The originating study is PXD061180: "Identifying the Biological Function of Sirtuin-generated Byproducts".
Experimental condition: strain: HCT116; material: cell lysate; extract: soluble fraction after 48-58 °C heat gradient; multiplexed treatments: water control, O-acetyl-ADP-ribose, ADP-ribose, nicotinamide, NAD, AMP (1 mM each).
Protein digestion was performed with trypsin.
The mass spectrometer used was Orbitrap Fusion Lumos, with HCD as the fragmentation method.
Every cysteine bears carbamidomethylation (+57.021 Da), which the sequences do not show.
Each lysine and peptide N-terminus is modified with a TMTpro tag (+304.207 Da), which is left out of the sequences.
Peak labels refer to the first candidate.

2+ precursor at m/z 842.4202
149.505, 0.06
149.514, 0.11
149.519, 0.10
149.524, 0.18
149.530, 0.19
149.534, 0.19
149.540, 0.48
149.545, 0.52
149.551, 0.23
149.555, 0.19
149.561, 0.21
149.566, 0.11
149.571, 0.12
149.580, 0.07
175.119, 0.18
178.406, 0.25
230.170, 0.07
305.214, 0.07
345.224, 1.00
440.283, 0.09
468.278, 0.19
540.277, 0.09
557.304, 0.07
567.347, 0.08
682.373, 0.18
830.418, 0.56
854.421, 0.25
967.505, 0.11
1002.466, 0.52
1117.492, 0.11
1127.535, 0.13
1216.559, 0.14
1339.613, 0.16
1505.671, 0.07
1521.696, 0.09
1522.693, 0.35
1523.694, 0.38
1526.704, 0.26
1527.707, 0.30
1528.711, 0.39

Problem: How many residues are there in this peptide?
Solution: A total of 12 residues.

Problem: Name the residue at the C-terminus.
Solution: R, that is, arginine.

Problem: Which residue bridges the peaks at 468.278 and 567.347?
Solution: Peak-to-peak difference 99.069; matches valine (V), residue mass 99.068.

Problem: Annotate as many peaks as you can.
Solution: 175.119 -> y1 +R; 345.224 -> y3 +GI; 557.304 -> y5 +PD; 830.418 -> y7 +LC; 1002.466 -> y9 +GD; 1117.492 -> y10 +D; 1216.559 -> y11 +V; 468.278 -> b1 +Y; 567.347 -> b2 +V; 682.373 -> b3 +D; 854.421 -> b5 +GD; 967.505 -> b6 +L; 1127.535 -> b7 +C; 1339.613 -> b9 +PD; 540.277 -> y5-NH3; 440.283 -> a1; 305.214 -> tag ion

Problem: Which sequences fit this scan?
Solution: YVDGDLCPDGIR
Est. probability: 0.99

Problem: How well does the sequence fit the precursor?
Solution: Theory gives m/z 842.4202; the error is then 0.0 ppm.

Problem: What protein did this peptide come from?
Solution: Cation-independent mannose-6-phosphate receptor (IGF2R, P11717), residues 1455 to 1466.